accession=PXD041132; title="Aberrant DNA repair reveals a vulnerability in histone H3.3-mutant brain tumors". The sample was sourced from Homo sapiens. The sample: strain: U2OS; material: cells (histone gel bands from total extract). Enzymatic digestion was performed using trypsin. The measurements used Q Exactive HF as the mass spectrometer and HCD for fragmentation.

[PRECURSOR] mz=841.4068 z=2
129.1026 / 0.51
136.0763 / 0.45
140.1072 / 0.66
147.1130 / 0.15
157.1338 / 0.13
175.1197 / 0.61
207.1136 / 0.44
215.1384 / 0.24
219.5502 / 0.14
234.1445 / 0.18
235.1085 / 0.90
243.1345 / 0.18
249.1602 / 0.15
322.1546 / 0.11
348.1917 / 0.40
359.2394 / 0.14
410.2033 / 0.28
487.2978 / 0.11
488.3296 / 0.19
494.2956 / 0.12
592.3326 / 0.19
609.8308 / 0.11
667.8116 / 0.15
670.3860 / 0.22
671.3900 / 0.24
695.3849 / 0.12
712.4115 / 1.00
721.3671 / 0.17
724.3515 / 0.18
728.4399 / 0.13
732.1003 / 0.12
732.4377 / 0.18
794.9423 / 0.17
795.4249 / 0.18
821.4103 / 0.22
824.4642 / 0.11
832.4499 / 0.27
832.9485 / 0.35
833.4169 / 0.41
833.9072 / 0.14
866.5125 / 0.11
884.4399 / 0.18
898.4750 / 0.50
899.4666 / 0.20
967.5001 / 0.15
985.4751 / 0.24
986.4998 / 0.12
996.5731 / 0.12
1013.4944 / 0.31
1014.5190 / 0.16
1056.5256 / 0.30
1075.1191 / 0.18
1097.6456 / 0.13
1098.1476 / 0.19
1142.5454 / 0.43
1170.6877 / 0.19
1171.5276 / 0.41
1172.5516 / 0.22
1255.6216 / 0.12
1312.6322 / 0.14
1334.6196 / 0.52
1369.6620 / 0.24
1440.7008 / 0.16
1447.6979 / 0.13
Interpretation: YALYDATYETKESK
Assignment confidence: highly likely
Modifications: none | Calculated monoisotopic mass: 1680.7883 Da | Matched intensity: 31% | Bond coverage: 9 of 13 | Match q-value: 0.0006 | Order not shown by the fragments: Y1-A2, Y4-D5, T10-E12
Ion assignments: 147.1130 y1; 234.1445 y2; 592.3326 y5; 721.3671 y6; 884.4399 y7; 985.4751 y8; 1056.5256 y9; 1334.6196 y11; 667.8116 y11++; 1447.6979 y12; 724.3515 y12++; 235.1085 b2; 348.1917 b3; 129.1026 y1-H2O; 207.1136 a2; 136.0763 Imm-Y